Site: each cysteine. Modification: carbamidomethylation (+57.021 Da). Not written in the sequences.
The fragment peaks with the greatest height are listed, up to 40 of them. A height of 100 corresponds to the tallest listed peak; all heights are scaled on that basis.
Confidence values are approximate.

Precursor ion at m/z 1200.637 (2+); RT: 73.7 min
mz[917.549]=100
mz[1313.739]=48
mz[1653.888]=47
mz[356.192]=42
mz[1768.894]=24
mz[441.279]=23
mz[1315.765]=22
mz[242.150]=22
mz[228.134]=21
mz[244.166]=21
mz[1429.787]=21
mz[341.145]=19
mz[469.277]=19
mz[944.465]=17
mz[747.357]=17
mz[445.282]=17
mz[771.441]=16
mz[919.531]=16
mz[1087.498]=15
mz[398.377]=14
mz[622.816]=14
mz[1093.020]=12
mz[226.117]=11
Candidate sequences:
1. IQNLYDPQDPWIPYIVNAIK (confidence 90%)
Modified residues: none; Calculated monoisotopic mass: 2399.2525 Da; Intensity explained: 74%; Bond coverage: 8 of 19; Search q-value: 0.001; Observed mass: 2399.259 Da
What each peak is: int(PQ) = 226.117 | int(NL) = 228.134 | b2+ = 242.150 | int(DPQ) = 341.145 | b3+ = 356.192 | a4+ = 441.279 | y4+ = 445.282 | b4+ = 469.277 | b6+ = 747.357 | y8+ = 917.549 | b9+ = 1087.498 | y11+ = 1313.739 | y14+ = 1653.888 | y15+ = 1768.894

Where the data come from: Origin (species): Craspedostauros australis. Sample conditions: material: frustule (cell wall) extract. The digest was prepared with trypsin. The mass spectrometer was Q Exactive HF.